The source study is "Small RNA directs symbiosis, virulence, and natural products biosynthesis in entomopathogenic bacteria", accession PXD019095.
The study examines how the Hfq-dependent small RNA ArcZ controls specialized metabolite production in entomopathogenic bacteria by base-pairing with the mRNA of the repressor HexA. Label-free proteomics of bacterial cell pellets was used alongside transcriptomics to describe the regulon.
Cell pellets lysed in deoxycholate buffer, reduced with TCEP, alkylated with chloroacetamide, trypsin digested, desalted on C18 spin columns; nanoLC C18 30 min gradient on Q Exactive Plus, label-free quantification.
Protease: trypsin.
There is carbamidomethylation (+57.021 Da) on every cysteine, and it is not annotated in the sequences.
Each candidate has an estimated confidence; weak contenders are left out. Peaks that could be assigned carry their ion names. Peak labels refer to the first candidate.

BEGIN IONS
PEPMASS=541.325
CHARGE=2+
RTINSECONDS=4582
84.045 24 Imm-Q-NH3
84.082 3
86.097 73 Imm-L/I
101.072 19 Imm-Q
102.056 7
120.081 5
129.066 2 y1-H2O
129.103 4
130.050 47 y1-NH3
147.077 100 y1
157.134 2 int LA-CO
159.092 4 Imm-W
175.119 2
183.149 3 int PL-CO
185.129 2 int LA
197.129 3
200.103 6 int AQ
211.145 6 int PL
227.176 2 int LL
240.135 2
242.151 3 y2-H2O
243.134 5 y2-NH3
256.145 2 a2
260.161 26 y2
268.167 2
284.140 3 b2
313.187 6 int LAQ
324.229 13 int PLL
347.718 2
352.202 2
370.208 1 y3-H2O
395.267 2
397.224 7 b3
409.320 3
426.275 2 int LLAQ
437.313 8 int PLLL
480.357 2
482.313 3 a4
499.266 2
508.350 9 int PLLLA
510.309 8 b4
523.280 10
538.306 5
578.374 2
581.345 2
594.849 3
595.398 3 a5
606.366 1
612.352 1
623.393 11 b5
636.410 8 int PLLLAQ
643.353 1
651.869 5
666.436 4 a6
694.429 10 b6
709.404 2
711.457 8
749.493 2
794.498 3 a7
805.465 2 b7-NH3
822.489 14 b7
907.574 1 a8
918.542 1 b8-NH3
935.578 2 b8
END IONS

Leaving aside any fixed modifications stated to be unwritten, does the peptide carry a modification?
Negative.

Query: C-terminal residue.
That is glutamine (Q).

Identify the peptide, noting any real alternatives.
WPLLLAQLQ
Conf.: high, 99%

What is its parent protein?
Nucleoid occlusion factor SlmA (slmA, Q7MY26), residues 191 to 199.

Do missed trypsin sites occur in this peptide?
It has none.